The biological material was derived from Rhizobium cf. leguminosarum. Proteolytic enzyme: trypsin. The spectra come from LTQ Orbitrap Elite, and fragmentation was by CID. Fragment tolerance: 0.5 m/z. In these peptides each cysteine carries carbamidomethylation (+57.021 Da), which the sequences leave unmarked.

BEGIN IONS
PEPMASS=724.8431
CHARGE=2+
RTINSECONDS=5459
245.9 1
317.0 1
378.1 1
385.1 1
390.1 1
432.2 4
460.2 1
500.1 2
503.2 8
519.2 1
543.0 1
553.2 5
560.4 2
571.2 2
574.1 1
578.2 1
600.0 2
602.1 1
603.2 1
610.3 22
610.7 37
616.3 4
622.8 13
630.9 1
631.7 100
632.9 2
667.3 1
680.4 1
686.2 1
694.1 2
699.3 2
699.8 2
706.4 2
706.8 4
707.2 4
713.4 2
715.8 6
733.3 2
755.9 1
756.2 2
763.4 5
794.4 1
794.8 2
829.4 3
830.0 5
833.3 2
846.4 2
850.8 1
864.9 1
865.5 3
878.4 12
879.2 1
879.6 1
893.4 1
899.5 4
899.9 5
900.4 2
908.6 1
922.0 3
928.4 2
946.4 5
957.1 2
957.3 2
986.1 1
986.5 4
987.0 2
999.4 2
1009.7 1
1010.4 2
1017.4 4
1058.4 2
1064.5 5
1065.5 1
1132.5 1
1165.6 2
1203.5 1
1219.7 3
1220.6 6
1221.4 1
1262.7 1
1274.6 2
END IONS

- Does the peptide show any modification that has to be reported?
  No modification to report.

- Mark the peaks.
  432.2 = y4, 503.2 = y5, 553.2 = b5-H2O, 571.2 = b5, 616.3 = y6, 622.8 = y11-H2O++, 631.7 = y11++, 715.8 = precursor-H2O++, 763.4 = y7, 833.3 = b7, 878.4 = y8, 879.2 = y8 M+1, 946.4 = b8, 1017.4 = b9, 1064.5 = y9, 1065.5 = y9 M+1, 1274.6 = b12

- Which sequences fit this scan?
  DAPTWDFIADAAR - high, 99%